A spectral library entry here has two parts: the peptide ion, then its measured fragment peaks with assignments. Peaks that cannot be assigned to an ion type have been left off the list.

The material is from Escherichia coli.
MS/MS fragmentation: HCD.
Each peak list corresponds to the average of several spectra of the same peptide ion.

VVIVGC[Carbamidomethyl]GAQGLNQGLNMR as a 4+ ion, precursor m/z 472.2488
175.119 23 y1
199.144 97 b2
275.080 11 int. GC[Carbamidomethyl]G
306.159 38 y2
312.228 51 b3
346.117 11 int. GC[Carbamidomethyl]GA
420.202 33 y3
533.288 32 y4
590.308 100 y5
629.326 15 prec+++
701.337 13 y6-NH3
718.366 50 y6
815.386 13 y7-NH3
832.409 94 y7
941.489 25 b10
945.497 16 y8
946.489 11 y8 isotope
985.492 19 y9-NH3
1002.513 55 y9
1113.548 12 y10-NH3
1130.573 21 y10
1258.632 10 y12
1259.618 10 y12 isotope
Posterior probability: 99%